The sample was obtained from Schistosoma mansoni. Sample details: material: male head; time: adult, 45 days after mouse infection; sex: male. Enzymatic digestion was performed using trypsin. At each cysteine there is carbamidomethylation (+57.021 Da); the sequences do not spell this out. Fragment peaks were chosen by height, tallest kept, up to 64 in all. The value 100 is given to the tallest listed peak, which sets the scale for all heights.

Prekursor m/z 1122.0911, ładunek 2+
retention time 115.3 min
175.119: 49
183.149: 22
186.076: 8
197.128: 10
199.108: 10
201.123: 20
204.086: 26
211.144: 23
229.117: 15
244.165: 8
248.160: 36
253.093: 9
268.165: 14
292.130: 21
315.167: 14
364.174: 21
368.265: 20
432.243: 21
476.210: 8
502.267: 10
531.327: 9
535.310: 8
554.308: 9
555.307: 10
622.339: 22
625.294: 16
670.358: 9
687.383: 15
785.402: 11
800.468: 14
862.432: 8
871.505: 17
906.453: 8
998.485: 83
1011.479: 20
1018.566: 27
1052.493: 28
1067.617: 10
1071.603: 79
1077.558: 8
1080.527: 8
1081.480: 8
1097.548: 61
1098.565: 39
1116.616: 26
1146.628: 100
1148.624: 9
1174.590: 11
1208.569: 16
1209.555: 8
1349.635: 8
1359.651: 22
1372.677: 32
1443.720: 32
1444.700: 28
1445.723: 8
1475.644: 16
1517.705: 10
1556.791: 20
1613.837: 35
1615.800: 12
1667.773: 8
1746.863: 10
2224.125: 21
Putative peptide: KGPIYQIAFQPTNYSSSITK (confidence 0.90)
Error: +1.9 ppm
Bond coverage: 9 of 19
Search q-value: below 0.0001
Peak assignments: y2 at 248.160; int(GPI) at 268.165; int(PIYQ) at 502.267; y5 at 535.310; y6 at 622.339; b6-NH3 at 670.358; b6 at 687.383; y7 at 785.402; b7 at 800.468; b8 at 871.505; b9 at 1018.566; y10-NH3 at 1080.527; y10 at 1097.548; b10 at 1146.628; y11-NH3 at 1208.569; y12 at 1372.677; y13 at 1443.720; y14 at 1556.791